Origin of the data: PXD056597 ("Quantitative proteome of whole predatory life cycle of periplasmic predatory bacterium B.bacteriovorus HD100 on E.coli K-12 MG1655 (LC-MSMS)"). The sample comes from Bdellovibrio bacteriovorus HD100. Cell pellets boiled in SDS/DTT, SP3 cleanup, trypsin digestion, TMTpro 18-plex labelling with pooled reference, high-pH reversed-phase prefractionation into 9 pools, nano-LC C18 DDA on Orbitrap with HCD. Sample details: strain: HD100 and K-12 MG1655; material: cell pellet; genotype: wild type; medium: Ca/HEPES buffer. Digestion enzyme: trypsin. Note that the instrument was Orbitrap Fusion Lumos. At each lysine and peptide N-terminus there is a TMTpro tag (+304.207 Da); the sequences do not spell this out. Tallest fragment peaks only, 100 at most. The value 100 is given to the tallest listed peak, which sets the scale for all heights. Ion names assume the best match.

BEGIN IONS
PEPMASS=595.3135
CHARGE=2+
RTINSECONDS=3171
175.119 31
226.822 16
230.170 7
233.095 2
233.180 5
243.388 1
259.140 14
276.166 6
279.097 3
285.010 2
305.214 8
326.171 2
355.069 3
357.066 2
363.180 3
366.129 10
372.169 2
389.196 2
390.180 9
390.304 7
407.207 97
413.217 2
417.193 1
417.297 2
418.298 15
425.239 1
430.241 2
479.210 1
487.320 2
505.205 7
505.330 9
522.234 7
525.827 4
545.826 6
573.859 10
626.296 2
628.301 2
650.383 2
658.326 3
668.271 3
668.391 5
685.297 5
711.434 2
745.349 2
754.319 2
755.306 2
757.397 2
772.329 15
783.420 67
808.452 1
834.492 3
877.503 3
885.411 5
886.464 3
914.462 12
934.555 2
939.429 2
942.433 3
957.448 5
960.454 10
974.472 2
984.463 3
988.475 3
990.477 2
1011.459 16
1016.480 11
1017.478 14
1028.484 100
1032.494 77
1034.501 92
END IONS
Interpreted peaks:
- 175.119: y(1) +R
- 276.166: y(2) +T
- 407.207: y(3) +M
- 522.234: y(4) +D
- 685.297: y(5) +Y
- 772.329: y(6) +S
- 418.298: b(1) +L
- 505.330: b(2) +S
- 668.391: b(3) +Y
- 783.420: b(4) +D
- 914.462: b(5) +M
- 259.140: y(2)-NH3
- 389.196: y(3)-H2O
- 390.180: y(3)-NH3
- 505.205: y(4)-NH3
- 668.271: y(5)-NH3
- 754.319: y(6)-H2O
- 755.306: y(6)-NH3
- 487.320: b(2)-H2O
- 650.383: b(3)-H2O
- 390.304: a(1)
- 886.464: a(5)
- 233.095: MT internal
- 279.097: YD internal
- 366.129: SYD internal
- 305.214: tag ion
Likeliest peptide: LSYDMTR
ID confidence: near certain, 99%
Modifications: only the fixed ones
Formula: C45[13C]7H85N11[15N]2O16S
Cleavages seen: 6 of 6
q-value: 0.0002
Protein: Putative outer membrane protein (Bd3059, Q6MIT9)
Position in protein: 140-146
Protein's organism: Bdellovibrio bacteriovorus
Neutral mass: 1188.612 Da